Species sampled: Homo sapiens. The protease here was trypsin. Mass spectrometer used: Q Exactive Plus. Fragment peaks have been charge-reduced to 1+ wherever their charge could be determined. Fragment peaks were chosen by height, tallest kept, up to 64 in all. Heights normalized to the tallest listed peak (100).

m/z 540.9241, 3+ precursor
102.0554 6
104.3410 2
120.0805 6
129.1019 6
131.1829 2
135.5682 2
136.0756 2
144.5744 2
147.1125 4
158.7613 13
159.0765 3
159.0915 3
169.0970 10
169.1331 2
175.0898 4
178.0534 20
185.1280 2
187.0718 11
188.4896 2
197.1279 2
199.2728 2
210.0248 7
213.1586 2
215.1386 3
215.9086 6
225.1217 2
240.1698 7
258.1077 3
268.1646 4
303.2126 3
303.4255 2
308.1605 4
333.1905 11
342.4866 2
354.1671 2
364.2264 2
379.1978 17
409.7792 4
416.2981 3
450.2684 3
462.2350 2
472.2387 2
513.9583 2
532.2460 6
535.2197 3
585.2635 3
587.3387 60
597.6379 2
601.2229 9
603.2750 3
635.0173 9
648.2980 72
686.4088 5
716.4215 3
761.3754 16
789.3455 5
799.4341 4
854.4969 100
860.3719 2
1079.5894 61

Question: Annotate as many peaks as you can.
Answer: 147.11 is y1 +K; 333.19 is y2 +W; 462.24 is y3 +E; 648.30 is y5 +GE; 761.38 is y6 +L; 532.25 is b5; 603.28 is b6 +A; 789.35 is b8 +AD; 860.37 is b9 +A; 129.10 is y1-H2O; 585.26 is b6-H2O; 175.09 is a2; 258.11 is AAD internal; 102.06 is imm E; 159.09 is imm W

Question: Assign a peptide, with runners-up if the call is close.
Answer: MATEVAADALGEEWK (0.99)

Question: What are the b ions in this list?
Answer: b5, b6, b8 and b9.